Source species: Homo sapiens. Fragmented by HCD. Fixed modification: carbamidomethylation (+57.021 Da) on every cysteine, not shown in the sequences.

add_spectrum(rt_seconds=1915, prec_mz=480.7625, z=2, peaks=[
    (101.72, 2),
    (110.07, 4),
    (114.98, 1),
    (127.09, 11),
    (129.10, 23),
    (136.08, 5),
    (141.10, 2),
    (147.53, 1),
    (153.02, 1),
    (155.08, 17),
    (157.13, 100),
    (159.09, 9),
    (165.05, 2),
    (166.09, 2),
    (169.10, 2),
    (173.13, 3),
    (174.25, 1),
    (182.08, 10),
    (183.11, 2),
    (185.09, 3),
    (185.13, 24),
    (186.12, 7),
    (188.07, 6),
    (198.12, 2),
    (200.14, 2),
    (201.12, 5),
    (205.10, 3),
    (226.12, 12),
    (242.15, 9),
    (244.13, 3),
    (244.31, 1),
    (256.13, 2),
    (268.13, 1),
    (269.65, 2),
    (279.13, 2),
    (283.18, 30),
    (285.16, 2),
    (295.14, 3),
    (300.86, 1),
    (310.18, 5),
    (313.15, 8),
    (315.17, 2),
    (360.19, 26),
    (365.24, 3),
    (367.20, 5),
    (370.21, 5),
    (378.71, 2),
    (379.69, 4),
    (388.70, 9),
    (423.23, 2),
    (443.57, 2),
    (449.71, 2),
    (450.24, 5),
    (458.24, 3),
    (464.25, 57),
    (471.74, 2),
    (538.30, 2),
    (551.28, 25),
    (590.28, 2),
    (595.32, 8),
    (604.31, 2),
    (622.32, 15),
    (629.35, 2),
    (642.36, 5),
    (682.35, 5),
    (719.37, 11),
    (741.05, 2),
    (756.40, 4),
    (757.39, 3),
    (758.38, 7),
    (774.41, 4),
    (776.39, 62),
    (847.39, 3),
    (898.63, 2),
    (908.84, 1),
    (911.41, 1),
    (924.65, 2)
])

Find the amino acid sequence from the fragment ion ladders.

The uncharged mass of the precursor at m/z 480.7625 (2+) is 959.510 Da.

Beginning at water plus a proton (19.018), read the y ions from the C-terminus:
y1 182.08: +163.06 = Y
y2 310.18: +128.10 = K
y3 367.20: +57.02 = G
y4 464.25: +97.05 = P
y5 551.28: +87.03 = S
y6 622.32: +71.04 = A
y7 719.37: +97.05 = P
y8 776.39: +57.02 = G
Step from the final y ion to the whole peptide (MH+): 184.13 = a mass that would fit A + L/I

Beginning at a proton (1.007), read the b ions from the N-terminus:
b2 185.13: +184.12 = a mass that would fit A + L/I
b3 242.15: +57.02 = G

These singly charged ions give only part of the sequence: [184.12 Da]GPASPGKY.

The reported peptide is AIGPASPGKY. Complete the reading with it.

AI weighs 184.121, for the gap of 184.12.
Whole peptide: calculated 959.508 Da, measured 959.510.

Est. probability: 99%
Fragment ions:
127.09 internal GP-CO
136.08 immonium Y
141.10 internal PA-CO
155.08 internal GP
157.13 a2
169.10 internal PA
182.08 y1
185.09 internal SP
185.13 b2
186.12 internal GK
226.12 internal GPA
242.15 b3
256.13 internal PAS
283.18 internal PGK
310.18 y2
313.15 internal GPAS
360.19 y7++
367.20 y3
370.21 internal SPGK
379.69 y8-H2O++
388.70 y8++
464.25 y4
538.30 internal PASPGK
551.28 y5
604.31 y6-H2O
622.32 y6
719.37 y7
758.38 y8-H2O
776.39 y8